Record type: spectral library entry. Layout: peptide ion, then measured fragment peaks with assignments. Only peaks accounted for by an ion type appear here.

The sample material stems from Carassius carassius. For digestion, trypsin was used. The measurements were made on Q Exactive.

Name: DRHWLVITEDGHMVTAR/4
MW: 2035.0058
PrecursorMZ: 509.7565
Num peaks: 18
159.091 33 immonium W
185.165 6 internal LV-CO
213.160 8 internal LV
347.203 7 y3
386.199 8 y7++
404.215 8 b6++
409.194 34 b3
443.716 7 y8++
446.271 15 y4
567.278 8 a4
577.312 47 y5
595.271 48 b4
615.294 8 y11++
708.358 91 b5
771.390 29 y7
807.425 26 b6
886.421 28 y8
1116.504 100 y10
Estimated confidence: very high, 99%

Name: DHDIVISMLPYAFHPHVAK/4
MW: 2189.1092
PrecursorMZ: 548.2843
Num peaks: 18
219.080 12 internal SM
233.128 32 internal PY-CO
235.119 12 internal HP
237.133 8 internal HV
253.091 13 b2
261.123 14 internal PY
332.160 13 internal ISM
368.120 19 b3
453.752 9 y8++
481.203 66 b4
551.332 45 y5
580.271 72 b5
616.282 12 internal PYAFH
762.380 50 b7-H2O
780.382 18 b7
835.453 25 y7
906.488 22 y8
1166.608 100 y10
Estimated confidence: very high, 99%

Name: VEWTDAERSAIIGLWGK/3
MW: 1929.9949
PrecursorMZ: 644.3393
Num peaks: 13
159.092 15 immonium W
201.123 19 a2
204.134 6 y2
229.117 10 b2
390.213 10 y3
503.298 1 y4
560.318 9 y5
673.405 8 y6
1300.736 14 y12
1415.768 17 y13
1516.807 34 y14
1702.887 100 y15
1831.923 18 y16
Estimated confidence: very high, 99%

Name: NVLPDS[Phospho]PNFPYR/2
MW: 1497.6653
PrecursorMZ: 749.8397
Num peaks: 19
175.119 9 y1
186.124 40 a2
213.087 4 internal PD
214.119 30 b2
309.192 5 b3-H2O
327.203 16 b3
380.084 5 internal PDS[Phospho]
431.713 11 y7-H3PO4++
435.235 24 y3
537.751 4 y9-H3PO4++
582.303 16 y4
586.740 25 y9++
594.297 3 y10-H3PO4++
643.286 18 y10++
793.399 55 y6
862.422 12 y7-H3PO4
1074.498 100 y9-H3PO4
1172.471 51 y9
1187.588 7 y10-H3PO4
Estimated confidence: very high, 99%